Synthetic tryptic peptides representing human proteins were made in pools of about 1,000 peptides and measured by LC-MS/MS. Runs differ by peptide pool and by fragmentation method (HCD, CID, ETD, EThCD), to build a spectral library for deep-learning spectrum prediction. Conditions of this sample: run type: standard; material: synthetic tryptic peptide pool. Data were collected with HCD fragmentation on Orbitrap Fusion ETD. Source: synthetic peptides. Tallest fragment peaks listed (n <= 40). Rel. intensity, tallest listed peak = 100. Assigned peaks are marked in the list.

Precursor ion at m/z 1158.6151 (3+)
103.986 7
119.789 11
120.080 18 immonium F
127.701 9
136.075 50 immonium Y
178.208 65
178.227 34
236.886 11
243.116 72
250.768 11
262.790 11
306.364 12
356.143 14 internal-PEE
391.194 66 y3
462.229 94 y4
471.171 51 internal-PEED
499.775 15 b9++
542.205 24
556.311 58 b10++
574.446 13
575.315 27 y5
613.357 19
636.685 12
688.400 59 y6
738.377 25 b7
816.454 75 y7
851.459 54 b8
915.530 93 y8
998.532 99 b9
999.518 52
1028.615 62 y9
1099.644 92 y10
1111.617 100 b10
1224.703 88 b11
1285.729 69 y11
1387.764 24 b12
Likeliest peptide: DLSHITALFLLYLPEEDAFWALVQLLASER
Confidence: 0.99
Chemical formula: C164H249N37O46; Calculated monoisotopic mass: 3472.8282 Da; Backbone bonds with an ion: 15 of 29; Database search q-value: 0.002; Observed mass: 3472.823 Da